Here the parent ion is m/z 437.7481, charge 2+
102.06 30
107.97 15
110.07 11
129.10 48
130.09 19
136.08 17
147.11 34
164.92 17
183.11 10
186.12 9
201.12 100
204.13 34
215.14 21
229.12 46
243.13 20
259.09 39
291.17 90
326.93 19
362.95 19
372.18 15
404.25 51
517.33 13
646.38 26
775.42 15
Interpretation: VEEILSGK
Chance of being right: 99%
Mods: none
Molecular formula: C38H67N9O14
Theoretical neutral mass: 873.4807 Da
Precursor error: +1.0 ppm
Share of listed intensity explained: 85%
Bonds covered: 7 of 7
Order not shown by the fragments: none
Explained peaks: 102.06 imm. E, 129.10 y1-H2O, 130.09 y1-NH3, 147.11 y1, 186.12 y2-H2O, 201.12 a2, 204.13 y2, 215.14 internal-EI-CO, 229.12 b2, 243.13 internal-EI, 259.09 internal-EE, 291.17 y3, 372.18 internal-EEI, 404.25 y4, 517.33 y5, 646.38 y6, 775.42 y7

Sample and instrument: Sampled organism(s): Rattus norvegicus. Experimental condition: method: nanoLC-MS/MS, data-dependent acquisition, label-free. Protease for the digest: trypsin.